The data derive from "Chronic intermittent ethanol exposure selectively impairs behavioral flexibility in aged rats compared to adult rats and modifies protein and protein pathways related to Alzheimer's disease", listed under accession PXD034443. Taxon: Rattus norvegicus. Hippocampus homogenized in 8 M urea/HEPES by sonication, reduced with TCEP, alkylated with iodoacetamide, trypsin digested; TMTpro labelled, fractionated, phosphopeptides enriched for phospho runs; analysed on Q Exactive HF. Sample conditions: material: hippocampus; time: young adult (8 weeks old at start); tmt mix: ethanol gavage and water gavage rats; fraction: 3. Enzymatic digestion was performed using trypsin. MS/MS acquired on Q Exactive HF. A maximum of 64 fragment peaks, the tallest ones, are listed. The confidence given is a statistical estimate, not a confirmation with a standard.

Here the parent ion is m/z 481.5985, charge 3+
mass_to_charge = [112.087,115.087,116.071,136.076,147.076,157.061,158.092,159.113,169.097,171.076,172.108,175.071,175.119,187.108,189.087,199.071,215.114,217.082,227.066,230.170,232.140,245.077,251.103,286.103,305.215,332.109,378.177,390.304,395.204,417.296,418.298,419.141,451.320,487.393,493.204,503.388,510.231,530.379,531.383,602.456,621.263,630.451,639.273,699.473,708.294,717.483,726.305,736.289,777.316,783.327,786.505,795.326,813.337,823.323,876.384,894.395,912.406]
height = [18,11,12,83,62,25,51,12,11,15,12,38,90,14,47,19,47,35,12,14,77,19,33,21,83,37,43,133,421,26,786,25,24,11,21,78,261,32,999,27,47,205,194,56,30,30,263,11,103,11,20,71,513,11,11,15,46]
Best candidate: [TMTpro]-LLVSSEDYGR (prob. 99%)
Molecular formula: C57[13C]7H104N14[15N]2O21; Explained intensity: 93%; Precursor neutral mass: 1441.774 Da; Order not shown by the fragments: none
Marked peaks:
531.383 b2
418.298 b1
813.337 y7
395.204 y3
726.305 y6
510.231 y4
630.451 b3
639.273 y5
390.304 a1
175.119 y1
136.076 imm(Y)
305.215 whole tag
503.388 a2
232.140 y2
795.326 y7-H2O
147.076 int(SS-CO)
699.473 b4-H2O
158.092 y1-NH3
215.114 y2-NH3
189.087 int(SE-CO)
621.263 y5-H2O
912.406 y8
378.177 y3-NH3
175.071 int(SS)
332.109 int(SED)
217.082 int(SE)
717.483 b4
708.294 y6-H2O
602.456 a3
419.141 int(SSED)
157.061 int(SS-H2O)
493.204 y4-NH3
786.505 b5-H2O
199.071 int(SE-H2O)
245.077 int(ED)
112.087 imm(R-NH3)
894.395 y8-H2O
187.108 int(VS)
159.113 int(VS-CO)
227.066 int(ED-H2O)
169.097 int(VS-H2O)